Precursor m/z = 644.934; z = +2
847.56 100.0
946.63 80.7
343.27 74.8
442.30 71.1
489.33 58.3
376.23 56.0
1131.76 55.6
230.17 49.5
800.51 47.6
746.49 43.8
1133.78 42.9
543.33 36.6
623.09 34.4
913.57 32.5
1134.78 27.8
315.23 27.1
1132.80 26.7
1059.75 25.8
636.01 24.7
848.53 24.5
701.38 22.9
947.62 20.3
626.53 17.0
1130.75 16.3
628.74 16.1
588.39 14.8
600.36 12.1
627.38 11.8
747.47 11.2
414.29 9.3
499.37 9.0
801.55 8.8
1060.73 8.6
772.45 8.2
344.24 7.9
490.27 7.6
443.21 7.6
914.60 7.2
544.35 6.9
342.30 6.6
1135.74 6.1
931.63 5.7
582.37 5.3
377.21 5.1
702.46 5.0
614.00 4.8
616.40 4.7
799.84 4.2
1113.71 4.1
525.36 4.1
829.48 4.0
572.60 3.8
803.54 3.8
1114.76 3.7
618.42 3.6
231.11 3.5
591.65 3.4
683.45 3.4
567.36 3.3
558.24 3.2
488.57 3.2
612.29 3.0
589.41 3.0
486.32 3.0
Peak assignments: 376.23 y1; 489.33 y2; 947.62 y4; 1060.73 y5; 588.39 y6^2+; 342.30 b3; 443.21 b4; 800.51 b5; 913.57 b6; 829.48 y3-17; 772.45 a5; 636.01 precursor-18^2+; 377.21 y1 isotope; 490.27 y2 isotope; 801.55 b5 isotope; 914.60 b6 isotope
Match: LDLTK(tmt)LK(tmt) (90%); else (tmt)-LVTTGVLK(tmt) (5%)
More than one sequence is compatible with the scan.
PTMs: a TMT 6/10/11-plex tag on K5 and a TMT 6/10/11-plex tag on K7
Chemical formula: C54[13C]8H111N11[15N]2O15
Matched intensity: 25%
Backbone bonds with an ion: 6 of 6
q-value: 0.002
Organism: Homo sapiens
Precursor neutral mass: 1287.853 Da
Order not shown by the fragments: none

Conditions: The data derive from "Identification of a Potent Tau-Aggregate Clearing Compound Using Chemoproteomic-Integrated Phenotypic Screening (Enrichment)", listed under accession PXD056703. Source organism: Homo sapiens. Experimental condition: strain: SH-SY5Y; material: cell lysate; extract: streptavidin enrichment of probe-labelled proteins. Digestion was done with trypsin. Recorded with CID fragmentation (instrument: Orbitrap Fusion Lumos). Expect fragment mass errors of up to 0.5 m/z.